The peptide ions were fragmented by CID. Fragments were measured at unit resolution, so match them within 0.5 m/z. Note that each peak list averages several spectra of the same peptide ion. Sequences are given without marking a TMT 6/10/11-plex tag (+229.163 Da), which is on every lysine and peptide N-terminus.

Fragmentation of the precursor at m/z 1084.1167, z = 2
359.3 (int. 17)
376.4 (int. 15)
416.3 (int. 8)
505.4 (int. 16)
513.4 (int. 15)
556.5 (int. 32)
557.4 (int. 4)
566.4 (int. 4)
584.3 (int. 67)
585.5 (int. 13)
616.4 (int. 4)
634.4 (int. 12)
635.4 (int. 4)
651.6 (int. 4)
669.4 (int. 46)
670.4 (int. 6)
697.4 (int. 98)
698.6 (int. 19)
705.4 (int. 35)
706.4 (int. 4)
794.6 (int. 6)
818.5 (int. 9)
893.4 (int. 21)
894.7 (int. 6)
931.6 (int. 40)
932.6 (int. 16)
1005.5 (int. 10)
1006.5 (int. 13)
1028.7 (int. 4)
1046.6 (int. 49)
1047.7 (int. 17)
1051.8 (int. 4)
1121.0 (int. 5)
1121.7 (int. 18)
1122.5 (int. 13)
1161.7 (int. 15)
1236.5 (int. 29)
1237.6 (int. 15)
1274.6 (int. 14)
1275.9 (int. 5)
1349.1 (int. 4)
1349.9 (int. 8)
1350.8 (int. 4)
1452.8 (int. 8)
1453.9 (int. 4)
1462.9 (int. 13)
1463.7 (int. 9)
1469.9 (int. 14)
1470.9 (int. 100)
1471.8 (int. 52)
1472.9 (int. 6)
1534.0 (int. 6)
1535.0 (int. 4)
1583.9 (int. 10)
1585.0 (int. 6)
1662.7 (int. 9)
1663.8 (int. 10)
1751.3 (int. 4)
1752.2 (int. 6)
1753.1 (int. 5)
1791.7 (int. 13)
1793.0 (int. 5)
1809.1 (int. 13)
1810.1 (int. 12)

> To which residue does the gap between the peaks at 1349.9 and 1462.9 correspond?
The peaks are 113.0 apart, matching leucine or isoleucine (L/I) with residue mass 113.1.

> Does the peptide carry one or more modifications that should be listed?
Nope.

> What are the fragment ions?
  376.4 y1 +K
  505.4 y2 +E
  634.4 y3 +E
  705.4 y4 +A
  818.5 y5 +I
  931.6 y6 +L
  1046.6 y7 +D
  1161.7 y8 +D
  1274.6 y9 +L
  1470.9 y11 +PV
  1583.9 y12 +L
  1752.2 y14 +PA
  1809.1 y15 +G
  359.3 b1 +E
  416.3 b2 +G
  513.4 b3 +P
  584.3 b4 +A
  697.4 b5 +L
  794.6 b6 +P
  893.4 b7 +V
  1006.5 b8 +L
  1121.7 b9 +D
  1349.9 b11 +DL
  1462.9 b12 +I
  1534.0 b13 +A
  616.4 y3-H2O
  1028.7 y7-H2O
  1452.8 y11-H2O
  566.4 b4-H2O
  669.4 a5
  635.4 y3 13C
  698.6 b5 13C
  706.4 y4 13C
  932.6 y6 13C
  1047.7 y7 13C
  1122.5 b9 13C
  1350.8 b11 13C
  1453.9 y11-H2O 13C
  1471.8 y11 13C
  1535.0 b13 13C
  1585.0 y12 13C
  1753.1 y14 13C
  1810.1 y15 13C

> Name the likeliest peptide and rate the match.
EGPALPVLDDLIAEEK (confidence 0.99)

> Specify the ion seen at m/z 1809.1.
The ion y15 accounts for m/z 1809.1: the last 15 residues (GPALPVLDDLIAEEK), charge 1+.